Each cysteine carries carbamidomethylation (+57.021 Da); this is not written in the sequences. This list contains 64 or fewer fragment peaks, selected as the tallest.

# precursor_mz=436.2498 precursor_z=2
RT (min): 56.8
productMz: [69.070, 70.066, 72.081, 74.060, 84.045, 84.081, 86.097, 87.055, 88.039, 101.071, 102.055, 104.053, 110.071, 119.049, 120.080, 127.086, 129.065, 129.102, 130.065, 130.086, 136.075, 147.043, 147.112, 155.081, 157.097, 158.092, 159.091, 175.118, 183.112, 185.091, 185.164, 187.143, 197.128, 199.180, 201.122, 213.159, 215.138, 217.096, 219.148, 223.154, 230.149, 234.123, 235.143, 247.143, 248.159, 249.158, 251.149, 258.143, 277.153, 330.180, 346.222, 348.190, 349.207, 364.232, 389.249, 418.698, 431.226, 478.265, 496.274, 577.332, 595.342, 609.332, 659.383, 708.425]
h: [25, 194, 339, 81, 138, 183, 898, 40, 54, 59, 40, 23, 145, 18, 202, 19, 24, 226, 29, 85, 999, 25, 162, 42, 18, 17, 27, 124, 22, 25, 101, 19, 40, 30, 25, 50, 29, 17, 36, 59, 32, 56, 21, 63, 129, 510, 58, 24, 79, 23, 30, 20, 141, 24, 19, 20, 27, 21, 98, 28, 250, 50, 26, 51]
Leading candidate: YIVFTTK - 99%
Mods: none; Molecular formula: C43H66N8O11; Calculated mass: 870.4851 Da; Backbone bonds with an ion: 6 of 6; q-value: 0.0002; Source protein: Alpha-L-fucosidase (FUCA1, A0A671U1Y4); Observed mass: 870.485 Da; Stretches of unproven order: none
Peaks accounted for:
72.081,V immonium
74.060,T immonium
84.081,K-NH3 immonium
86.097,L/I immonium
120.080,F immonium
129.102,y1-H2O
130.086,y1-NH3
136.075,Y immonium
147.112,y1
185.164,IV-CO internal
213.159,IV internal
219.148,VF-CO internal
230.149,y2-H2O
247.143,VF internal
248.159,y2
249.158,a2
277.153,b2
330.180,VFT-H2O internal
348.190,VFT internal
349.207,y3
478.265,y4-H2O
496.274,y4
577.332,y5-H2O
595.342,y5
708.425,y6

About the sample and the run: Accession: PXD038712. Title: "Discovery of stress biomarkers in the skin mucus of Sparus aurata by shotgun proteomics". The analysed material came from Sparus aurata. Sample details: material: skin mucus; treatment: hypoxia. The proteins had been digested by trypsin. Acquisition instrument: Q Exactive.